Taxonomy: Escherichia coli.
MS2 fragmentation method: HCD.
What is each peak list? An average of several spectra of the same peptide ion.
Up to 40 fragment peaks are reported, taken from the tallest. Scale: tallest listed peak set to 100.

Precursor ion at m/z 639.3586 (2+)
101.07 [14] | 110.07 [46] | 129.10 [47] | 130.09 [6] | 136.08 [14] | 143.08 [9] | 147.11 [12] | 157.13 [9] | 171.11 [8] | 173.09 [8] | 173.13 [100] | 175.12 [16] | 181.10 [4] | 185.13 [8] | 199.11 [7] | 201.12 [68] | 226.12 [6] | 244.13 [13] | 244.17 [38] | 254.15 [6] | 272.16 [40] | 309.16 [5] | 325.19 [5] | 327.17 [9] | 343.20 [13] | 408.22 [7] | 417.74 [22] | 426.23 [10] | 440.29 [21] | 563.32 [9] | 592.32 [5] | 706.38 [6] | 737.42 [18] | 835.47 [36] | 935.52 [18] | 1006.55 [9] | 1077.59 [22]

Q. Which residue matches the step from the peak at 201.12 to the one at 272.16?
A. For a gap of 71.04, the match is alanine (A), with residue mass 71.04.

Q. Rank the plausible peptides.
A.
* TVAATPPAEPVPK (prob. 0.99)

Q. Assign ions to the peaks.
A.
  129.10 y1-H2O
  130.09 y1-NH3
  143.08 int AA
  147.11 y1
  171.11 int VA
  173.09 int AT
  173.13 a2
  181.10 int TP-H2O
  199.11 int TP
  201.12 b2
  226.12 int AAT-H2O
  244.13 int AAT
  244.17 y2
  254.15 b3-H2O
  272.16 b3
  325.19 b4-H2O
  343.20 b4
  417.74 y8^2
  426.23 b5-H2O
  440.29 y4
  737.42 y7
  1006.55 y10
  1077.59 y11

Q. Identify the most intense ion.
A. Identity of m/z 173.13: a2 - the first 2 residues (TV), charge 1+, minus CO.

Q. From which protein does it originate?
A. Moderate conductance mechanosensitive channel YbiO (ybiO, P75783), residues 71 to 83.

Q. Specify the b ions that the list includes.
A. b2, b3 and b4.

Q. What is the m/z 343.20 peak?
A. The m/z 343.20 peak is b4, meaning the first 4 residues (TVAA), charge 1+.